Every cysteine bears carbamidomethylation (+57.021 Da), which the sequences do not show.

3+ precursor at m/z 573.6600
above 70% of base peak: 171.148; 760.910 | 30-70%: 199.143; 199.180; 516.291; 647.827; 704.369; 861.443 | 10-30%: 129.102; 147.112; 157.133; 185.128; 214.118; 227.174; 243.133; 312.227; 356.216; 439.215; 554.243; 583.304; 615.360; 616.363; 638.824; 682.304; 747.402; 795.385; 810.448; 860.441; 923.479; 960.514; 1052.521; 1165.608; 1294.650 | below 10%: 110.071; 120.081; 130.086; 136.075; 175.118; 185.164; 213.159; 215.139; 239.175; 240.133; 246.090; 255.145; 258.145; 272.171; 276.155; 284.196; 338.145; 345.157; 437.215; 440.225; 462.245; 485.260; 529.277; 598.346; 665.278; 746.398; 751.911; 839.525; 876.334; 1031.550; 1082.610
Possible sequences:
* VVLLELEKIQDYEK (highly likely, 90%)
Formula: C79H131N17O25 | Matched intensity: 67% | Bond coverage: 13 of 13 | Precursor neutral mass: 1717.958 Da
Identified fragments: a2+ (171.148); y12++ (760.910); b2+ (199.143); y10++ (647.827); y11++ (704.369); int. LL-CO (199.180); y6+ (795.385); int. LL (227.174); y9+ (1165.608); y3+ (439.215); int. LLE (356.216); y9++ (583.304); y1-H2O+ (129.102); y13++ (810.448); y8+ (1052.521); y1+ (147.112); y7+ (923.479); y10-H2O++ (638.824); int. LE (243.133); y5+ (682.304); y10+ (1294.650); y4+ (554.243); b3+ (312.227); int. LE-CO (215.139); int. LELE (485.260); int. VL (213.159); immonium Y (136.075); y1-NH3+ (130.086); y2-H2O+ (258.145); int. VL-CO (185.164); y2+ (276.155); y12-H2O++ (751.911); y7++ (462.245); y5-NH3+ (665.278)

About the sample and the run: Species sampled: Homo sapiens. The proteins were cleaved with trypsin. Fragment ions were generated by HCD.